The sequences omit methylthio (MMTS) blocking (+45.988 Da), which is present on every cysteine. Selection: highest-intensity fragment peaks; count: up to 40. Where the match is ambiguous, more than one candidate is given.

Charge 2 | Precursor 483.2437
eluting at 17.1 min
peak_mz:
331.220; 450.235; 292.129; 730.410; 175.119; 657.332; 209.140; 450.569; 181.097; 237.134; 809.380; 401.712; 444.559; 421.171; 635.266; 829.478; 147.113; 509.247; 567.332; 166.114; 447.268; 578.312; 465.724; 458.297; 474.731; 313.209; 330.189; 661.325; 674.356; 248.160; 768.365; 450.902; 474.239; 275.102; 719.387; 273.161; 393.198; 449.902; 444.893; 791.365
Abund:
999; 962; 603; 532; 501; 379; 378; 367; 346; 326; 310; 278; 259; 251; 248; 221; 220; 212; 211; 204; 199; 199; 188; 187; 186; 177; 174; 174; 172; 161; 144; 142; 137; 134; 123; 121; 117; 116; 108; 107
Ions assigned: 331.220 [y2+], 292.129 [b2+], 175.119 [y1+], 657.332 [y5-NH3+], 401.712 [y6++], 421.171 [b3+], 635.266 [b5+], 474.731 [prec-NH3++], 313.209 [y2-H2O+], 674.356 [y5+], 474.239 [prec-H2O++], 275.102 [b2-NH3+], 273.161 [y4++], 393.198 [y6-NH3++], 791.365 [b6+]
Peptide candidates:
- YQEVDRR (0.99)
Mods: none
Error: +0.2 ppm
Share of listed intensity explained: 41%
Bond coverage: 5 of 6
Source protein: Isoform 3 of YTH domain-containing protein 1 (Ythdc1, E9Q5K9-3)
Stretches of unproven order: V4-D5

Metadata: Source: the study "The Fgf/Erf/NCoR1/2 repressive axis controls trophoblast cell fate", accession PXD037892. Organism: Mus musculus. Sample details: strain: TSGFP trophoblast stem cell line; material: trophoblast stem cells; genotype: Tbl1x-3xFlag overexpression; treatment: PD0325901; dose: 3 µM; extract: anti-FLAG co-immunoprecipitation of nuclear extract, on-bead digest; method: Orbitrap Fusion Lumos. Enzyme: trypsin. Peptides were fragmented with HCD.